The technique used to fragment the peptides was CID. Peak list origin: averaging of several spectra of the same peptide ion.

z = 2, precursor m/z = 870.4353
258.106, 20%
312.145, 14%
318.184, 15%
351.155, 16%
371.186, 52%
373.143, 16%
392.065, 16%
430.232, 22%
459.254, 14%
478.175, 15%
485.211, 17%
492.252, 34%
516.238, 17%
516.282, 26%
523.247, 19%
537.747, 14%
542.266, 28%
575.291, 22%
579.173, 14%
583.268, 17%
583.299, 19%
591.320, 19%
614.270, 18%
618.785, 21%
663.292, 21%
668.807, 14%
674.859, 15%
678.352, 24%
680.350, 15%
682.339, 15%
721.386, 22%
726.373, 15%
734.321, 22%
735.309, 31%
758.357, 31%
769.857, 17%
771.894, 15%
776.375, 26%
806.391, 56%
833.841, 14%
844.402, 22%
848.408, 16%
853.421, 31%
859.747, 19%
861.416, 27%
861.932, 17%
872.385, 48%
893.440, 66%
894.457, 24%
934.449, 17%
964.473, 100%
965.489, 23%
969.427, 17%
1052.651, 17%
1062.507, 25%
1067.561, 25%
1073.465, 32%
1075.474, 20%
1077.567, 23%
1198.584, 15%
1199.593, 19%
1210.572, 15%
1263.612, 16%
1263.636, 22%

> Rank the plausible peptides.
EQLYEIASQSVSVMR [very strong]

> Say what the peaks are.
258.106 -> b2, 371.186 -> b3, 492.252 -> y4, 516.238 -> b4-H2O, 591.320 -> y5, 663.292 -> b5, 678.352 -> y6, 758.357 -> b6-H2O, 776.375 -> b6, 806.391 -> y7, 861.416 -> precursor-H2O²⁺, 861.932 -> precursor-NH3²⁺, 893.440 -> y8, 894.457 -> y8 iso1, 934.449 -> b8, 964.473 -> y9, 965.489 -> y9 iso1, 1062.507 -> b9, 1077.567 -> y10

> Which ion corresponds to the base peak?
The peak at m/z 964.473 is y9: the last 9 residues (ASQSVSVMR), charge 1+.